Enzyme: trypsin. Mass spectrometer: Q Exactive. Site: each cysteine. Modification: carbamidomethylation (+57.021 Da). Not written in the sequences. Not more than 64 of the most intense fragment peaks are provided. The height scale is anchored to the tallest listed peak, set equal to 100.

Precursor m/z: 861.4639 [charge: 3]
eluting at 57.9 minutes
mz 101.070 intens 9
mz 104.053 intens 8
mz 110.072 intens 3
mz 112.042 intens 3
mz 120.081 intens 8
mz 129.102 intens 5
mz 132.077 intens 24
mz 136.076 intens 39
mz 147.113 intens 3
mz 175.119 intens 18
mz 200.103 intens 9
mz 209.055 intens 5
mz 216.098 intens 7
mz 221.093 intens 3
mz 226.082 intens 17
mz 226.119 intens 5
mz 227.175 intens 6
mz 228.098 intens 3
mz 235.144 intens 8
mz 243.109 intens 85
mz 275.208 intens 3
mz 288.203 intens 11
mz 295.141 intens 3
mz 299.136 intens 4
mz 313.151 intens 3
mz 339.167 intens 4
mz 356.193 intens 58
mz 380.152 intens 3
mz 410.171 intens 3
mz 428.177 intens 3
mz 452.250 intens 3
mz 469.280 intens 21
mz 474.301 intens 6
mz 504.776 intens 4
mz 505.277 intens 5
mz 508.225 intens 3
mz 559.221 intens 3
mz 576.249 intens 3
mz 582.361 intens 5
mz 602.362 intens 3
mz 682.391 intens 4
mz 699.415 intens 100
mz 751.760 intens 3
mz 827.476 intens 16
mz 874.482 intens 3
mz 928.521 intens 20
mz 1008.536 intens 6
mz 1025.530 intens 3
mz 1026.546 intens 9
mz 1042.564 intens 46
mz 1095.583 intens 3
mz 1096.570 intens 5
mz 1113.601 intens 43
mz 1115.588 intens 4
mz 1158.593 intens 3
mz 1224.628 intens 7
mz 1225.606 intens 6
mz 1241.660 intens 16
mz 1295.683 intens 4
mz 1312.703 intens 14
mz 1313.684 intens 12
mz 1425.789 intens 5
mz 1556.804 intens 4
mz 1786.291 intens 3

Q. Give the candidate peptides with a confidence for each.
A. NQILIQSGTAMLAQANTQPQSVIR
P(correct): 0.99

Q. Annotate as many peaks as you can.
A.
- y6, 699.415
- b2, 243.109
- b3, 356.193
- y9, 1042.564
- y10, 1113.601
- b4, 469.280
- y8, 928.521
- y1, 175.119
- b2-17, 226.082
- y11, 1241.660
- y7, 827.476
- y12, 1312.703
- y2, 288.203
- int(AQ), 200.103
- Q immonium, 101.070
- M immonium, 104.053
- y11-17, 1224.628
- int(QS), 216.098
- y4, 474.301
- int(IL), 227.175
- y10-17, 1096.570
- int(QP), 226.119
- b5, 582.361
- y13, 1425.789
- b3-17, 339.167
- y6-17, 682.391
- int(PQS-18), 295.141
- y5, 602.362
- b4-17, 452.250
- int(PQS), 313.151
- y9-17, 1025.530
- y10-18, 1095.583

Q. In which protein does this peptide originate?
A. Flagellin (TPE_2206, S5ZWC7, Treponema pedis), residues 253 to 276.

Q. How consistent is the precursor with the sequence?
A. Error in ppm: +2.0 (calculated m/z 861.4621).